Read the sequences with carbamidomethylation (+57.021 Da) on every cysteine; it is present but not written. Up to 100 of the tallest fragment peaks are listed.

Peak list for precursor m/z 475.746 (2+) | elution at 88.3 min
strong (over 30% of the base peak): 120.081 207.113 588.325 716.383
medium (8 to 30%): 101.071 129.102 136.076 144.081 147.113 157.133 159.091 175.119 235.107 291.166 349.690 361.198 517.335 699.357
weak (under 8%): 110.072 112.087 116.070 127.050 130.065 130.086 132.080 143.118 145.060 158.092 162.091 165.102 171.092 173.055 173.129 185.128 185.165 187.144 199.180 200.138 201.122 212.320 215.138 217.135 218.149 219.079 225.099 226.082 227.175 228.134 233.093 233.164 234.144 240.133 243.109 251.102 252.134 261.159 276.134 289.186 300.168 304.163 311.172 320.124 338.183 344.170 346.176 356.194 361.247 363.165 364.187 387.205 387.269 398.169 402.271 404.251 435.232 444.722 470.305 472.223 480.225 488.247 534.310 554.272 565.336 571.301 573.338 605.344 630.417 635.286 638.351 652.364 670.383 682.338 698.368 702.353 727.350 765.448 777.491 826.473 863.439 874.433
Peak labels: 175.119: y1 +R | 361.198: y2 +W | 588.325: y4 +NL | 716.383: y5 +Q | 235.107: b2 +SF | 363.165: b3 +Q | 158.092: y1-NH3 | 344.170: y2-NH3 | 571.301: y4-NH3 | 699.357: y5-NH3 | 207.113: a2 | 200.138: NL-CO internal | 228.134: NL internal | 243.109: QN internal | 276.134: FQ internal | 300.168: LW internal | 356.194: QNL internal | 101.071: immonium Q | 112.087: immonium R-NH3 | 120.081: immonium F | 159.091: immonium W
Peptide matches:
1. SFQNLWR (0.95)
Calculated mass: 949.4770 Da
Share of listed intensity explained: 58%
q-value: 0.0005
Protein: Predicted gene, 56451 (Gm56451, A0A338P6I9)
Position in protein: 2-8
Organism: Mus musculus
Observed mass: 949.477 Da
Order not fixed by the main ion series: S1-F2, N4-L5
Apparently also in the isolation window: GDFIIIGSK [z=2] - 147.113: y1 | 173.055: b2 | 234.144: y2 | 291.166: y3 | 320.124: b3 | 404.251: y4 | 517.335: y5 | 630.417: y6 | 777.491: y7

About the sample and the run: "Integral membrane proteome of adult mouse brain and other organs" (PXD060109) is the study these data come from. The sample analysed here came from Mus musculus. Sample details: genotype: wild type; material: heart; extract: integral membrane fraction (carbonate-extracted); time: adult. Proteins were subjected to digestion with trypsin.